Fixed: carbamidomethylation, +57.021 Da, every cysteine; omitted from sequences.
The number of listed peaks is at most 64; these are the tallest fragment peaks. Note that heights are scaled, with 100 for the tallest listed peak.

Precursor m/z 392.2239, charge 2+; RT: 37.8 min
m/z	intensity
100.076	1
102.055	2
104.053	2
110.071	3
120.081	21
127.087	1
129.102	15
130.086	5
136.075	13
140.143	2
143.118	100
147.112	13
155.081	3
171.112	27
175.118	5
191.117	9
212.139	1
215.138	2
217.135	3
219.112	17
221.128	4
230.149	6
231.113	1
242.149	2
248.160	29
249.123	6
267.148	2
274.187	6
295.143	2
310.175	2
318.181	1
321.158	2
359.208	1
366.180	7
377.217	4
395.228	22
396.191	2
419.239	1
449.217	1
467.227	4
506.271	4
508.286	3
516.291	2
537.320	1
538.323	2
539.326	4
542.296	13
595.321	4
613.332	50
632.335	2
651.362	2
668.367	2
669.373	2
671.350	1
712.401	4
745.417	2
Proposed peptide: AVAFFTK
P(correct): 0.99
Chemical formula: C39H58N8O9
Error: +0.7 ppm
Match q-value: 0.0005
Protein match: Clathrin heavy chain (LOC116303332, A0A6P8IR16)
Location: 1436-1442
Order not fixed by the main ion series: none
Matched peaks:
143.118  a2
613.332  y5
248.160  y2
171.112  b2
395.228  y3
120.081  imm. F
219.112  int(AF)
129.102  y1-18
147.112  y1
542.296  y4
191.117  int(AF-28)
366.180  int(AFF)
249.123  int(FT)
230.149  y2-18
130.086  y1-17
377.217  y3-18
221.128  int(FT-28)
595.321  y5-18
467.227  int(AFFT)
712.401  y6
295.143  int(FF)
267.148  int(FF-28)
242.149  b3
396.191  int(FFT)
231.113  int(FT-18)
318.181  int(VAF)

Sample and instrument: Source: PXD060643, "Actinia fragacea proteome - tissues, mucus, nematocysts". Source species: Actinia fragacea. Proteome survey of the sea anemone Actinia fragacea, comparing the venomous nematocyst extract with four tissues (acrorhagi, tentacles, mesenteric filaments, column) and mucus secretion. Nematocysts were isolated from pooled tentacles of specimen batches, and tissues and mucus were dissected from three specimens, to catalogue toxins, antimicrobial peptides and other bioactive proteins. The sample: material: nematocysts; extract: SDT buffer protein extract, trypsin digest. Enzymatic digestion was performed using trypsin. Measurements were performed with Q Exactive HF as the instrument.